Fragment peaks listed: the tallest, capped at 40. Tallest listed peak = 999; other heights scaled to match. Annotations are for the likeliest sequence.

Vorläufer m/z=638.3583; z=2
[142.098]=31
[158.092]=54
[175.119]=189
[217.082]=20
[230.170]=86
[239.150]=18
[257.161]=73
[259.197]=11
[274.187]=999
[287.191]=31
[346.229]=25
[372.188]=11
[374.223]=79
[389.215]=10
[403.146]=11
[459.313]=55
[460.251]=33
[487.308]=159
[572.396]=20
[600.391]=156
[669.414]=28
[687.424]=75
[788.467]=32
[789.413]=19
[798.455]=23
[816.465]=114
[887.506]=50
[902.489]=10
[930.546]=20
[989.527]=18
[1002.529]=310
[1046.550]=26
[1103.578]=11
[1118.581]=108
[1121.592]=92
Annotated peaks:
175.119: y1 +R
274.187: y2 +V
389.215: y3 +D
460.251: y4 +A
789.413: y7 +LSE
902.489: y8 +L
989.527: y9 +S
287.191: b1 +[TMT6plex]-G
374.223: b2 +S
487.308: b3 +L
600.391: b4 +L
687.424: b5 +S
816.465: b6 +E
887.506: b7 +A
1002.529: b8 +D
158.092: y1-NH3
257.161: y2-NH3
372.188: y3-NH3
669.414: b5-H2O
798.455: b6-H2O
259.197: a1
346.229: a2
459.313: a3
572.396: a4
788.467: a6
217.082: internal-SE
403.146: internal-SEAD
230.170: whole tag
Potential peptides:
1) [TMT6plex]-GSLLSEADVR (0.99)
PTMs: a TMT 6/10/11-plex tag on the N-terminus; Elemental formula: C51[13C]4H95N14[15N]O19; Mass error: -1.0 ppm; Matched intensity: 90%; Protein's organism: Homo sapiens; Observed mass: 1274.702 Da

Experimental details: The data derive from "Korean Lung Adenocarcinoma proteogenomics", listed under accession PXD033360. The analysed material came from Homo sapiens. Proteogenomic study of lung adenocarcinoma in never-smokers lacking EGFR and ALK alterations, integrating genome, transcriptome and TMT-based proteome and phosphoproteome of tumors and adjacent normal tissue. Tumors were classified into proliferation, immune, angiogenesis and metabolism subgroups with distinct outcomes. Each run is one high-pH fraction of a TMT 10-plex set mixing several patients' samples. Conditions of this sample: material: lung tissue; clinical group: never-smoker lung adenocarcinoma without EGFR or ALK alteration; extract: tryptic peptides, high-pH reversed-phase fraction, global proteome; fraction: 9. Proteolysis: trypsin. The fragmentation method was HCD, and the measurements were made on Q Exactive.